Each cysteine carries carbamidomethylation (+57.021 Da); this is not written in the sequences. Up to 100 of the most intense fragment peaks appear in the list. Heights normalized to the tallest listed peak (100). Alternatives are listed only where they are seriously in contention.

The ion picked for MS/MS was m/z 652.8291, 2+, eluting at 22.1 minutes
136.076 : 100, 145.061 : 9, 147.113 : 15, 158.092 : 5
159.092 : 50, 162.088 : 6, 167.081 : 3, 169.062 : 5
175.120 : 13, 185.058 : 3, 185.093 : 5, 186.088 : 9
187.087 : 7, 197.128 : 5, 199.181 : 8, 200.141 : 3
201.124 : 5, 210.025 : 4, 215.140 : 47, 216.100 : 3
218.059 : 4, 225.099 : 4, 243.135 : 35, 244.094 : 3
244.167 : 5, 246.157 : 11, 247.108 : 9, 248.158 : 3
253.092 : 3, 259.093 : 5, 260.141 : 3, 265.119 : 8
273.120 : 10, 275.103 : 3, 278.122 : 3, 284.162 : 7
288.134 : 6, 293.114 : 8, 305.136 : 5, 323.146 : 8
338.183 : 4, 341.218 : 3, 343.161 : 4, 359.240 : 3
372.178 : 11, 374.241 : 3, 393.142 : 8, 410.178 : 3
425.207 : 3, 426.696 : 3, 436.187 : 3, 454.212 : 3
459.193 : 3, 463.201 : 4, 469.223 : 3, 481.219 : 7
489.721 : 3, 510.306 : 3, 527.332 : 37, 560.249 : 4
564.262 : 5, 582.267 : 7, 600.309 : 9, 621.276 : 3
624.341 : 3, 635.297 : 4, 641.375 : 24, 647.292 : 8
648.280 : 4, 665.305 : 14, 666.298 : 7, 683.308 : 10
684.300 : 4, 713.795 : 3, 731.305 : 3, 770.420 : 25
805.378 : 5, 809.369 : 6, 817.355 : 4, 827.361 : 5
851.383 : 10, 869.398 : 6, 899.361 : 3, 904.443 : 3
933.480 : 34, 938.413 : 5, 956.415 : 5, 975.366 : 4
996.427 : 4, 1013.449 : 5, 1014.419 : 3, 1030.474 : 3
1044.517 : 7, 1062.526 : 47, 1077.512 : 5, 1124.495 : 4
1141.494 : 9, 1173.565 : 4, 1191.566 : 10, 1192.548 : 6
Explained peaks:
136.076  Y immonium
158.092  y1-NH3
175.120  y1
215.140  a2
216.100  int. EN-CO
243.135  b2
244.094  int. EN
246.157  y2
259.093  int. EE
265.119  int. EY-CO
275.103  int. EY-H2O
293.114  int. EY
359.240  y3
372.178  b3
510.306  y5-NH3
527.332  y5
624.341  y6-NH3
641.375  y6
770.420  y7
933.480  y8
1044.517  y9-H2O
1062.526  y9
1173.565  y10-H2O
1191.566  y10
Proposed peptides:
* LEEYENPAIAR 0.99
Monoisotopic mass: 1303.6408 Da
Bond coverage: 9 of 10
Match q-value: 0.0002
Order not shown by the fragments: P7-A8

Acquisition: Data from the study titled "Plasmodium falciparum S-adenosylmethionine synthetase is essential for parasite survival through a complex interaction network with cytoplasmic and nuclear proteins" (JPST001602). Experimental condition: organism: Plasmodium falciparum; strain: NF54; extract: streptavidin pull-down of biotinylated proteins; method: nanoLC-MS/MS Orbitrap Exploris 480 DDA positive mode. Enzymatic digestion was performed using trypsin. The data were collected using HCD fragmentation.